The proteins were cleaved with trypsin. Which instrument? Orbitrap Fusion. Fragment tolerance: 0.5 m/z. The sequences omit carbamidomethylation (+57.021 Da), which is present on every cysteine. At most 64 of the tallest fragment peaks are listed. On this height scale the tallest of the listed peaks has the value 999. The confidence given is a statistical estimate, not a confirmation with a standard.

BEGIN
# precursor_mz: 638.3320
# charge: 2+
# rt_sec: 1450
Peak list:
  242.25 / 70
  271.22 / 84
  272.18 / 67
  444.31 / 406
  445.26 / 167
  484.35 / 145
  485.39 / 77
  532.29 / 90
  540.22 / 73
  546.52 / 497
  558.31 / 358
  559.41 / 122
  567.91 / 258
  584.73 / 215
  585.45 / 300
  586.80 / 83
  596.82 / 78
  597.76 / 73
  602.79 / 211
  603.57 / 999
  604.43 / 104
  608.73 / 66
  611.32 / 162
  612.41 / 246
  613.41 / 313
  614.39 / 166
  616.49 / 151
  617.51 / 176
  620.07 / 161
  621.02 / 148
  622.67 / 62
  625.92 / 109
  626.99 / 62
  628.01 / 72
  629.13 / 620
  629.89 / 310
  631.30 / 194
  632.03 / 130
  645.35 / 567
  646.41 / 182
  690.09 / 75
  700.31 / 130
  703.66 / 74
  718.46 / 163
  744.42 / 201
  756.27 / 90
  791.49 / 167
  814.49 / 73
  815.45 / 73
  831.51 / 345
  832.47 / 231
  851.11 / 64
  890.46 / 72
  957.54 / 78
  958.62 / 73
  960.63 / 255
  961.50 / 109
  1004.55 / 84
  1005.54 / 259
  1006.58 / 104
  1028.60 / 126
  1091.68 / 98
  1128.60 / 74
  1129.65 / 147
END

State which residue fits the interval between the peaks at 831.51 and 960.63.
Gap of 129.12 observed, consistent with residue mass 129.04 for glutamate (E).

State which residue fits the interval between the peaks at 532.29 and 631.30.
The two peaks differ by 99.01; this matches valine (V), residue mass 99.07.

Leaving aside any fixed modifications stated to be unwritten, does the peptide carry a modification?
No reportable modification.

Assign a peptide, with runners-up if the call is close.
  ALMESVSNPVTK | very strong, 99%

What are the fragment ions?
ion	m/z
y4	444.31
b4	445.26
b5	532.29
y10(2+)	546.52
y5	558.31
y5 13C	559.41
y11(2+)	602.79
b6-H2O	613.41
b6-H2O 13C	614.39
precursor-H2O(2+)	629.13
b6	631.30
y6	645.35
y6 13C	646.41
b7-H2O	700.31
b7	718.46
y7	744.42
y8	831.51
y9	960.63
y9 13C	961.50
b10	1028.60
y10	1091.68
b11	1129.65

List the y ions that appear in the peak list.
y4, y5, y6, y7, y8, y9, y10 and y11.

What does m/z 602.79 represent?
The ion at m/z 602.79 is y11(2+), corresponding to the last 11 residues (LMESVSNPVTK), charge 2+.

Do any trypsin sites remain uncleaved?
No site was missed.